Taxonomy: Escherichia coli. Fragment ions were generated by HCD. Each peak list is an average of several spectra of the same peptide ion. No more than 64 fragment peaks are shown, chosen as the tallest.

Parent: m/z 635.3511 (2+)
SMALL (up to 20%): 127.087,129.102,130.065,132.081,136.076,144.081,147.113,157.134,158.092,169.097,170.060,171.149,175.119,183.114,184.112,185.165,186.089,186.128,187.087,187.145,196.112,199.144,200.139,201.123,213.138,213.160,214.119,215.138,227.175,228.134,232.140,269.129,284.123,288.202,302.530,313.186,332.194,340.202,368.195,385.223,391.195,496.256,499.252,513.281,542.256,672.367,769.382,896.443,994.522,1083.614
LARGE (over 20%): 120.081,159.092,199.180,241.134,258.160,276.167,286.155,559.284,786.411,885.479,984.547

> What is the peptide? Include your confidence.
WVVVNLPADTR
Certainty: almost certain, 99%

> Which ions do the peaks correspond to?
258.160: a2 | 276.167: y2 | 286.155: b2 | 984.547: y9 | 885.479: y8 | 559.284: y5 | 786.411: y7 | 159.092: W immonium | 385.223: b3 | 186.128: int(VN-CO) | 175.119: y1 | 672.367: y6 | 171.149: int(VV-CO) | 313.186: int(VVN) | 542.256: y5-NH3 | 199.144: int(VV) | 1083.614: y10 | 769.382: y7-NH3 | 214.119: int(VN) | 158.092: y1-NH3 | 200.139: int(NL-CO) | 284.123: int(PAD) | 228.134: int(NL) | 169.097: int(PA) | 391.195: y3

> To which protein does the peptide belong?
UPF0098 protein YbhB (ybhB, P12994), residues 64 to 74.

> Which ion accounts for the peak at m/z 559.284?
m/z 559.284 = y5; the last 5 residues (PADTR), charge 1+.

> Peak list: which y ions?
y1, y2, y3, y5, y6, y7, y8, y9 and y10.